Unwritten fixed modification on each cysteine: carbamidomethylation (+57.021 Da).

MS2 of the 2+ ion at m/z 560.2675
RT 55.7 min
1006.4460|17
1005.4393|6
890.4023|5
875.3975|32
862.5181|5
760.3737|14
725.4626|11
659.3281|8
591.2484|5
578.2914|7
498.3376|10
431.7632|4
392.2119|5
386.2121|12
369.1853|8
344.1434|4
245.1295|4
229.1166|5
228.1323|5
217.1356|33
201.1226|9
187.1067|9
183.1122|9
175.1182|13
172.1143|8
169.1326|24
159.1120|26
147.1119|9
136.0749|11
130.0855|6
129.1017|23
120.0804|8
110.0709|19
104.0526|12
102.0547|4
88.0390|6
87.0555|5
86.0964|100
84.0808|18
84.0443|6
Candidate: IMDTCLPNR, probability 0.99
Calculated mass: 1118.5213 Da
Bonds covered: 6 of 8
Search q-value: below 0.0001
From protein: Large ribosomal subunit protein uL3m (MEDL_61899, A0A8S3V8X9)
Position in protein: 313-321
Species: Mytilus edulis
Precursor neutral mass: 1118.520 Da
Stretches of unproven order: C5-L6, P7-N8
Peak assignments: 175.1182 = y1 +R; 386.2121 = y3 +PN; 659.3281 = y5 +CL; 760.3737 = y6 +T; 875.3975 = y7 +D; 1006.4460 = y8 +M; 245.1295 = b2 +IM; 369.1853 = y3-NH3; 217.1356 = a2; 86.0964 = imm(L/I); 87.0555 = imm(N); 88.0390 = imm(D); 104.0526 = imm(M)

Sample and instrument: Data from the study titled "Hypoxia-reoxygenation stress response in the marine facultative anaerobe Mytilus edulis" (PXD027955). Sample: Mytilus edulis. Conditions of this sample: material: digestive gland mitochondria; extract: phosphoprotein enrichment; treatment: normoxic control. The protease here was trypsin. The instrument in this experiment was Q Exactive.